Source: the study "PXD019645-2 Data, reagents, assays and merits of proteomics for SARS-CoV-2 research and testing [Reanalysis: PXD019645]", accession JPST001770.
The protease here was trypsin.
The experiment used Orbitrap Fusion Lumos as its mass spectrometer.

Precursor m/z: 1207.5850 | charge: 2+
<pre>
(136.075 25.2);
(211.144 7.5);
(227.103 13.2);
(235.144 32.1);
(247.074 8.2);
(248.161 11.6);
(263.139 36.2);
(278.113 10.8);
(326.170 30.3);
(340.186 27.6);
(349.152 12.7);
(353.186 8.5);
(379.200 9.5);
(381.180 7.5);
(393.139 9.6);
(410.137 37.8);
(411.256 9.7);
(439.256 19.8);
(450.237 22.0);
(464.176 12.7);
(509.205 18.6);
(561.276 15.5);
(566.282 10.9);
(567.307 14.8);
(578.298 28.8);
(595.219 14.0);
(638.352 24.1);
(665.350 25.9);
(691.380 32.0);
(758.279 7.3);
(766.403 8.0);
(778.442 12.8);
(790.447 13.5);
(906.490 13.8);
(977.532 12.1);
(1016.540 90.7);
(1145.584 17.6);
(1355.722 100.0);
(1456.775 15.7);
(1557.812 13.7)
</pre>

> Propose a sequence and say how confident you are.
VYMDYNATTPLEPEVIQAMTK, 0.99

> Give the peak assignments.
248.161  y2 +TK
379.200  y3 +M
450.237  y4 +A
578.298  y5 +Q
691.380  y6 +I
790.447  y7 +V
1016.540  y9 +PE
1145.584  y10 +E
1355.722  y12 +PL
1456.775  y13 +T
1557.812  y14 +T
263.139  b2 +VY
509.205  b4 +MD
235.144  a2
211.144  PL internal
227.103  EP internal
247.074  MD internal
278.113  YN internal
326.170  PEV internal
340.186  PLE internal
349.152  YNA internal
393.139  DYN internal
410.137  YMD internal
439.256  PEVI internal
464.176  DYNA internal
566.282  PLEPE internal
638.352  PEVIQA internal
665.350  PLEPEV internal
136.075  imm. Y

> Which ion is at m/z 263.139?
Peak m/z 263.139 -> b2: the first 2 residues (VY), charge 1+.